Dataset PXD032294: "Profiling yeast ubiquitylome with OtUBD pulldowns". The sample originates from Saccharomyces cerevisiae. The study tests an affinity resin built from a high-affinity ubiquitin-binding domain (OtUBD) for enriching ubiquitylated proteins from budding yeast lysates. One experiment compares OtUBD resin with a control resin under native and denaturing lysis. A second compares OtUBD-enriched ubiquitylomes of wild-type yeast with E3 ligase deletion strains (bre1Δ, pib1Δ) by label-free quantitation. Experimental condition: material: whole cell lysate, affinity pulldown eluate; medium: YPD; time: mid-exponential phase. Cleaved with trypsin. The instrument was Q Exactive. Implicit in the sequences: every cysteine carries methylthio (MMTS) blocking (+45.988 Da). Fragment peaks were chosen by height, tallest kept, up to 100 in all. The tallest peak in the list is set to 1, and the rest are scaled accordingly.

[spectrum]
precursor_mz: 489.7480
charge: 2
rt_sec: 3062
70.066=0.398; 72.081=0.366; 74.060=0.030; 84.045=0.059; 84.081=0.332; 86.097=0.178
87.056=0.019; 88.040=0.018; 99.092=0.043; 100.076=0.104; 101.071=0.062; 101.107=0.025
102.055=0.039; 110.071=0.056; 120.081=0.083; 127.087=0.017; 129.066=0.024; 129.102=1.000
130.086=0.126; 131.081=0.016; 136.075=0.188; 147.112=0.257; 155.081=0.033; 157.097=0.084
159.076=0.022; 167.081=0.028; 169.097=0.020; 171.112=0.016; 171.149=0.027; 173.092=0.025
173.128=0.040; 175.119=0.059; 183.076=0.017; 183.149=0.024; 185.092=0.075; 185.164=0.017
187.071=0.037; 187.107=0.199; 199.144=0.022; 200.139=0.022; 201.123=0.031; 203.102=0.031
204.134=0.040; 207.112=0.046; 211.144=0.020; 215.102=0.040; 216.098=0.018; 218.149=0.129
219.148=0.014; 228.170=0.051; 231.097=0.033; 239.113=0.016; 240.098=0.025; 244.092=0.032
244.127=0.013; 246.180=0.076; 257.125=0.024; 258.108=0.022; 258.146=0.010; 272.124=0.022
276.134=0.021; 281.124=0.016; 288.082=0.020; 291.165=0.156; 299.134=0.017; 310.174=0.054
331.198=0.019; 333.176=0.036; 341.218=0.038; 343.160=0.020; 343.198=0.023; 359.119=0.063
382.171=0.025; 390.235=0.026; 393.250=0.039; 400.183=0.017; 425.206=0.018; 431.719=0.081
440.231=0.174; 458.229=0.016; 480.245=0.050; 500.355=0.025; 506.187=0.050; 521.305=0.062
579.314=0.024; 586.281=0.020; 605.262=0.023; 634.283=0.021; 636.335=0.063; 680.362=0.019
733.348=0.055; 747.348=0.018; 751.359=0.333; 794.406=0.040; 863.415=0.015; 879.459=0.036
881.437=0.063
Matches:
1. PSNTVFDAK [99%]
PTMs: none | Error: -0.4 ppm | Share of listed intensity explained: 50% | Cleavages seen: 8 of 8 | Protein's organism: Saccharomyces cerevisiae | Observed mass: 977.481 Da | Order taken from the database: none
Annotated peaks: y1 147.112; y2 218.149; y3 333.176; y4 480.245; y5 579.314; y6 680.362; y7 794.406; y8 881.437; b2 185.092; b3 299.134; b4 400.183; y1-H2O 129.102; y1-NH3 130.086; y2-H2O 200.139; y2-NH3 201.123; y8-H2O 863.415; b2-H2O 167.081; b3-H2O 281.124; b4-H2O 382.171; a2 157.097; imm. P 70.066; imm. V 72.081; imm. T 74.060; imm. K-NH3 84.081; imm. N 87.056; imm. D 88.040; imm. K 101.107; imm. F 120.081